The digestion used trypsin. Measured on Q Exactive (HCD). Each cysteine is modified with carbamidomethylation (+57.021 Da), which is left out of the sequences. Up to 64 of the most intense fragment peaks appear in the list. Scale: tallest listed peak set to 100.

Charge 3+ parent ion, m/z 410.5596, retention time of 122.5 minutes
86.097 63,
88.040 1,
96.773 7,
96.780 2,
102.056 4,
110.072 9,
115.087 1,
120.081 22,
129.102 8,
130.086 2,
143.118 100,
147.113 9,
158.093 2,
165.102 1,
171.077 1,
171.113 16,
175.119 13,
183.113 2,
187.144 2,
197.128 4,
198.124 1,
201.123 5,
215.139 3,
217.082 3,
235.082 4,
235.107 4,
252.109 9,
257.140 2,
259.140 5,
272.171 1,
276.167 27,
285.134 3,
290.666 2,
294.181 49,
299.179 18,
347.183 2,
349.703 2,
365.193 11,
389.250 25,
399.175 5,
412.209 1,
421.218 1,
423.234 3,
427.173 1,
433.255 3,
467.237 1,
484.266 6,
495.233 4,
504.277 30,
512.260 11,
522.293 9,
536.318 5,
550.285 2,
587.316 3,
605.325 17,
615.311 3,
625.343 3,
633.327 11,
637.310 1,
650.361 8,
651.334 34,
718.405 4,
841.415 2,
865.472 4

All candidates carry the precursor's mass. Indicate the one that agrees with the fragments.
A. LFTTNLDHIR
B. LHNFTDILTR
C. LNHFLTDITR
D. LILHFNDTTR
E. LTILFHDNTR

Choose C, LNHFLTDITR.

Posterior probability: 99%
Peak assignments: y1 = 175.119; y2 = 276.167; y3 = 389.250; y4 = 504.277; y5 = 605.325; y6 = 718.405; y7 = 865.472; b3 = 365.193; b4 = 512.260; b5 = 625.343; b7 = 841.415; b7^2 = 421.218; y1-17 = 158.093; y2-17 = 259.140; y5-18 = 587.316; y9-17^2 = 550.285; b3-18 = 347.183; b4-17 = 495.233; b7-18^2 = 412.209; a4 = 484.266; internal LT-28 = 187.144; internal LT-18 = 197.128; internal LT = 215.139; internal TD = 217.082; internal NH = 252.109; internal HF-28 = 257.140; internal HF = 285.134; internal NHF = 399.175; imm(L/I) = 86.097; imm(D) = 88.040; imm(H) = 110.072; imm(F) = 120.081